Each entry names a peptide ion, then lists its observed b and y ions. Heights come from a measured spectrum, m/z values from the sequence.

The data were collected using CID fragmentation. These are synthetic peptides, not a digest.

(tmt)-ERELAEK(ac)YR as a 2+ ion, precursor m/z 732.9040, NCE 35
- [338.1823 5] (y2)
- [359.2128 17] (b1)
- [379.2239 2] (b4++)
- [414.7425 5] (b5++)
- [479.2638 15] (b6++)
- [508.2878 87] (y3)
- [515.3139 21] (b2)
- [553.8013 100] (y8++)
- [564.3165 42] (b7++)
- [637.3304 13] (y4)
- [644.3565 21] (b3)
- [645.8482 50] (b8++)
- [708.3675 14] (y5)
- [757.4406 8] (b4)
- [821.4516 45] (y6)
- [828.4777 15] (b5)
- [950.4942 43] (y7)
- [957.5203 88] (b6)
- [1106.5953 9] (y8)
- [1127.6259 18] (b7)
- [1290.6891 44] (b8)

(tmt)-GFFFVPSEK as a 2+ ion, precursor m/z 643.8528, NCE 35
- [230.6237 6] (y4++)
- [276.1554 3] (y2)
- [287.1917 1] (b1)
- [363.1874 4] (y3)
- [434.2601 2] (b2)
- [460.2402 57] (y4)
- [559.3086 4] (y5)
- [581.3285 8] (b3)
- [706.3770 1] (y6)
- [728.3969 47] (b4)
- [827.4653 100] (b5)
- [853.4454 1] (y7)
- [1011.5501 5] (b7)
- [1140.5928 8] (b8)

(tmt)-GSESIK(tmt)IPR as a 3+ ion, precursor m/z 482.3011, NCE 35
- [175.1190 6] (y1)
- [272.1717 10] (y2)
- [287.1917 2] (b1)
- [371.7605 3] (y4++)
- [374.2237 3] (b2)
- [385.2558 4] (y3)
- [428.3025 4] (y5++)
- [471.8185 38] (y6++)
- [503.2663 23] (b3)
- [530.8238 100] (b6++)
- [536.3398 2] (y7++)
- [579.8558 5] (y8++)
- [587.3658 67] (b7++)
- [590.2983 9] (b4)
- [635.8922 22] (b8++)
- [703.3824 3] (b5)
- [742.5137 2] (y4)

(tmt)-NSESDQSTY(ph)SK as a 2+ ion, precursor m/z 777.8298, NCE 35
- [234.1448 3] (y2)
- [344.2131 2] (b1)
- [397.1600 1] (y6++)
- [431.2452 5] (b2)
- [477.1745 19] (y3)
- [560.2878 20] (b3)
- [562.7108 2] (y9++)
- [578.2222 8] (y4)
- [647.3198 17] (b4)
- [665.2542 25] (y5)
- [762.3467 100] (b5)
- [793.3128 4] (y6)
- [890.4053 21] (b6)
- [908.3397 5] (y7)
- [977.4373 19] (b7)
- [995.3718 10] (y8)
- [1078.4850 12] (b8)
- [1124.4143 1] (y9)
- [1211.4464 4] (y10)
- [1321.5146 6] (b9)
- [1408.5468 3] (b10)

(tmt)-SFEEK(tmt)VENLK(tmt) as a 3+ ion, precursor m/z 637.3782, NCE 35
- [188.6415 3] (y1++)
- [317.2022 14] (b1)
- [376.2757 63] (y1)
- [464.2707 11] (b2)
- [489.3598 29] (y2)
- [540.3105 78] (b5++)
- [589.8447 83] (b6++)
- [593.3132 43] (b3)
- [594.8895 100] (y6++)
- [603.4027 68] (y3)
- [654.3660 99] (b7++)
- [659.4108 82] (y7++)
- [711.3875 78] (b8++)
- [722.3558 39] (b4)
- [723.9321 27] (y8++)
- [732.4453 53] (y4)
- [767.9295 48] (b9++)
- [797.4662 71] (y9++)
- [831.5137 36] (y5)
- [1079.6138 4] (b5)
- [1178.6821 3] (b6)
- [1188.7716 2] (y6)
- [1307.7247 3] (b7)
- [1421.7677 3] (b8)
- [1534.8517 1] (b9)

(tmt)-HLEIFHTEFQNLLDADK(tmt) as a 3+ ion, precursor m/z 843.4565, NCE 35
- [361.7236 1] (b4++)
- [367.2291 6] (b1)
- [376.2757 41] (y1)
- [452.2711 1] (y6++)
- [480.3132 3] (b2)
- [491.3027 19] (y2)
- [503.7872 16] (b6++)
- [554.3110 15] (b7++)
- [562.3398 58] (y3)
- [573.3218 1] (y8++)
- [609.3558 28] (b3)
- [618.8323 34] (b8++)
- [677.3668 77] (y4)
- [692.3666 32] (b9++)
- [711.3773 2] (y10++)
- [722.4398 15] (b4)
- [756.3959 64] (b10++)
- [761.9012 2] (y11++)
- [790.4508 76] (y5)
- [813.4173 98] (b11++)
- [830.4306 7] (y12++)
- [869.5082 100] (b5)
- [903.5349 27] (y6)
- [926.5014 59] (b13++)
- [960.5068 7] (y14++)
- [984.0148 74] (b14++)
- [1006.5671 21] (b6)
- [1017.5778 32] (y7)
- [1019.5334 30] (b15++)
- [1077.0469 14] (b16++)
- [1081.5702 5] (y16++)
- [1107.6149 4] (b7)
- [1145.6364 9] (y8)
- [1236.6575 5] (b8)
- [1292.7048 11] (y9)
- [1383.7258 3] (b9)
- [1421.7474 4] (y10)
- [1511.7844 2] (b10)
- [1522.7950 3] (y11)

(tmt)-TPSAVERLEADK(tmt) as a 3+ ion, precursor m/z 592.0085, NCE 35
- [188.6415 2] (y1++)
- [331.2179 39] (b1)
- [376.2757 79] (y1)
- [480.7874 55] (y6++)
- [485.7796 45] (b7++)
- [491.3027 20] (y2)
- [515.3027 4] (b3)
- [542.3217 8] (b8++)
- [545.3087 6] (y7++)
- [562.3398 48] (y3)
- [606.8429 41] (b9++)
- [630.3615 4] (y9++)
- [642.3615 7] (b10++)
- [673.8775 11] (y10++)
- [685.4082 23] (b5)
- [691.3824 29] (y4)
- [699.8749 87] (b11++)
- [722.4039 100] (y11++)
- [804.4664 21] (y5)
- [814.4508 21] (b6)

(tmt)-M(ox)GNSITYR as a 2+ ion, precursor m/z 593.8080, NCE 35
- [175.1190 20] (y1)
- [320.1767 5] (y5++)
- [338.1823 15] (y2)
- [377.2056 25] (b1)
- [405.7089 4] (y7++)
- [434.2271 16] (b2)
- [439.2299 29] (y3)
- [548.2700 100] (b3)
- [552.3140 60] (y4)
- [635.3020 19] (b4)
- [639.3461 15] (y5)
- [748.3861 61] (b5)
- [753.3890 9] (y6)
- [810.4105 67] (y7)
- [849.4338 40] (b6)
- [1012.4971 36] (b7)

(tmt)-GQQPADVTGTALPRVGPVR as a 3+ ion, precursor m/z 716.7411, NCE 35
- [287.1917 6] (b1)
- [371.2401 2] (y3)
- [390.7456 5] (y7++)
- [415.2502 16] (b2)
- [428.2616 7] (y4)
- [447.2876 3] (y8++)
- [482.8062 4] (y9++)
- [527.3300 8] (y5)
- [533.3300 8] (y10++)
- [543.3088 64] (b3)
- [561.8408 5] (y11++)
- [612.3646 6] (y12++)
- [640.3616 10] (b4)
- [661.8988 100] (y13++)
- [683.4311 11] (y6)
- [719.4122 2] (y14++)
- [754.9308 4] (y15++)
- [780.4839 8] (y7)
- [803.4572 69] (y16++)
- [811.4466 10] (b14++)
- [826.4257 92] (b6)
- [860.9808 5] (b15++)
- [867.4865 7] (y17++)
- [889.4915 4] (b16++)
- [893.5679 3] (y8)
- [925.4941 17] (b7)
- [931.5157 6] (y18++)
- [938.0179 8] (b17++)
- [964.6050 6] (y9)
- [987.5521 73] (b18++)
- [1026.5417 5] (b8)
- [1065.6527 2] (y10)
- [1083.5632 3] (b9)
- [1122.6742 2] (y11)
- [1223.7219 2] (y12)
- [1255.6479 4] (b11)
- [1322.7903 3] (y13)
- [1368.7321 5] (b12)

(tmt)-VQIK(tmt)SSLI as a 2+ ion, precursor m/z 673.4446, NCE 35
- [329.2386 18] (b1)
- [457.2972 18] (b2)
- [464.3232 25] (b4++)
- [507.8392 24] (b5++)
- [551.3552 99] (b6++)
- [570.3813 10] (b3)
- [607.8973 100] (b7++)
- [776.5079 20] (y5)
- [889.5920 14] (y6)
- [927.6392 2] (b4)
- [1017.6506 32] (y7)

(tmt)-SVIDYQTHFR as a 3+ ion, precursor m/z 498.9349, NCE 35
- [175.1190 8] (y1)
- [230.1268 9] (y3++)
- [280.6506 6] (y4++)
- [317.2022 1] (b1)
- [322.1874 15] (y2)
- [344.6799 3] (y5++)
- [416.2707 13] (b2)
- [426.2116 74] (y6++)
- [459.2463 23] (y3)
- [483.7250 7] (y7++)
- [529.3547 14] (b3)
- [540.2671 2] (y8++)
- [560.2939 46] (y4)
- [587.3087 9] (b8++)
- [589.8013 1] (y9++)
- [644.3817 100] (b4)
- [660.8429 5] (b9++)
- [688.3525 14] (y5)
- [807.4450 11] (b5)
- [851.4158 4] (y6)
- [935.5035 4] (b6)
- [966.4428 2] (y7)
- [1036.5513 3] (b7)

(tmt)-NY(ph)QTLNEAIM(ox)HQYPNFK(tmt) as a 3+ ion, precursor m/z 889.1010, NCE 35
- [344.2131 2] (b1)
- [367.7236 2] (y4++)
- [376.2757 15] (y1)
- [513.2845 5] (y6++)
- [523.3442 8] (y2)
- [581.8140 16] (y7++)
- [587.2428 8] (b2)
- [637.3871 5] (y3)
- [655.3317 9] (y8++)
- [711.8737 8] (y9++)
- [715.3014 10] (b3)
- [734.4398 100] (y4)
- [747.3923 10] (y10++)
- [811.9136 6] (y11++)
- [816.3491 10] (b4)
- [820.8707 17] (b11++)
- [897.5032 41] (y5)
- [925.4771 4] (y13++)
- [929.4331 10] (b5)
- [966.4316 51] (b13++)
- [976.0009 2] (y14++)
- [1014.9580 1] (b14++)
- [1025.5618 19] (y6)
- [1040.0302 3] (y15++)
- [1043.4761 7] (b6)
- [1071.9795 2] (b15++)
- [1145.5137 6] (b16++)
- [1161.5450 1] (y16++)
- [1162.6206 11] (y7)
- [1172.5187 11] (b7)
- [1243.5558 12] (b8)
- [1309.6560 4] (y8)
- [1356.6398 16] (b9)
- [1422.7401 1] (y9)
- [1503.6752 9] (b10)
- [1622.8198 3] (y11)

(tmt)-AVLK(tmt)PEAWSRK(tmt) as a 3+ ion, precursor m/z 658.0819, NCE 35
- [188.6415 1] (y1++)
- [301.2073 14] (b1)
- [376.2757 51] (y1)
- [400.2757 14] (b2)
- [403.2477 2] (y4++)
- [435.8125 30] (b4++)
- [438.7663 100] (y5++)
- [484.3389 1] (b5++)
- [513.3598 10] (b3)
- [532.3768 2] (y2)
- [548.8602 18] (b6++)
- [551.8140 9] (y7++)
- [584.3787 7] (b7++)
- [619.4089 5] (y3)
- [677.4184 3] (b8++)
- [720.9344 6] (b9++)
- [730.4429 21] (y8++)
- [786.9849 34] (y9++)
- [798.9849 54] (b10++)
- [805.4882 4] (y4)
- [836.5192 42] (y10++)
- [870.6177 17] (b4)
- [876.5253 12] (y5)
- [1005.5679 2] (y6)
- [1096.7130 25] (b6)
- [1102.6206 21] (y7)
- [1167.7501 1] (b7)
- [1440.8615 2] (b9)
- [1459.8785 1] (y8)